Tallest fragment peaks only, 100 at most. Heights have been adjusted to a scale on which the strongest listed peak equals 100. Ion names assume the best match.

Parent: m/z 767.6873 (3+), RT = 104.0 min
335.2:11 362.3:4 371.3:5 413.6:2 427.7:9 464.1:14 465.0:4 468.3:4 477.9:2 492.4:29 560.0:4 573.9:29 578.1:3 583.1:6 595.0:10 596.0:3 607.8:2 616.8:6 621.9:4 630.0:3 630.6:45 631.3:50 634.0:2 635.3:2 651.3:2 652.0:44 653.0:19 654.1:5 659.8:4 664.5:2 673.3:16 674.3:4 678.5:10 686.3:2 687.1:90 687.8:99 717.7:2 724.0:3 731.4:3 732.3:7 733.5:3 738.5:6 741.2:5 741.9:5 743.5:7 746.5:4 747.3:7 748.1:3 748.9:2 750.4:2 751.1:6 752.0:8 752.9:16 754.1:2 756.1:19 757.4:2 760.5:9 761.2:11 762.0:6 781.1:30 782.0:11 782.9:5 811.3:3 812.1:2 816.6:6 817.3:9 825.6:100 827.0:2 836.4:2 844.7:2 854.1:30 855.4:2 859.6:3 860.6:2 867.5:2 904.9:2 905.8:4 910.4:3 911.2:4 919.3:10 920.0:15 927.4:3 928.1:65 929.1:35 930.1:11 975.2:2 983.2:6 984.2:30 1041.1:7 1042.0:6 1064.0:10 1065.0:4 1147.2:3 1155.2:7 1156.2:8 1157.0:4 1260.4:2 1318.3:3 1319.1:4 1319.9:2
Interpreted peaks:
ion	m/z
y(2) +C(cam)R	335.2
y(3) +E	464.1
y(4) +M	595.0
y(5) +G	652.0
y(6) +E	781.1
y(7) +F	928.1
y(9) +NI	1155.2
y(10) +Y	1318.3
y(10)++	659.8
b(3) +(tmt)-THN(deam)	583.1
b(5) +SA	741.2
b(6)++ +L	427.7
b(7) +E	983.2
b(7)++	492.4
b(8)++ +Y	573.9
b(9) +N	1260.4
b(9)++	631.3
b(10)++ +I	687.8
b(11)++ +F	761.2
b(12)++ +E	825.6
b(14)++ +GM	919.3
b(15)++ +E	984.2
b(16)++ +C(cam)	1064.0
b(6) or b(13)++	854.1
y(3) iso1	465.0
y(4) iso1	596.0
y(5) iso1	653.0
y(6) iso1	782.0
y(7) iso1	929.1
Candidate: (tmt)-THN(deam)SALEYNIFEGMEC(cam)R
Reliability: highly likely
Modifications: a TMT 6/10/11-plex tag on the N-terminus, deamidation on N3 and carbamidomethylation on C16 | Elemental formula: C95[13C]4H150N25[15N]O33S2 | Precursor mass error: -0.2 ppm | Intensity explained: 60% | Cleavages seen: 13 of 16 | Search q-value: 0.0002 | Source protein: Dihydropyrimidinase-related protein 2 (Dpysl2, O08553) | Protein's organism: Mus musculus | Observed mass: 2300.040 Da

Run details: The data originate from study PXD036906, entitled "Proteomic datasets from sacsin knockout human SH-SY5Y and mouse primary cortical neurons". The specimen is from Mus musculus. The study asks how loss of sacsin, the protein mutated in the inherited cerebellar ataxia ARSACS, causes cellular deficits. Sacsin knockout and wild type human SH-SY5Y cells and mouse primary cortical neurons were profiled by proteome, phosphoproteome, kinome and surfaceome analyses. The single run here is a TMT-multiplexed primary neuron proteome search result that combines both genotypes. Protein cleavage by trypsin. Fragment ions were generated by CID. Expect fragment mass errors of up to 0.5 m/z.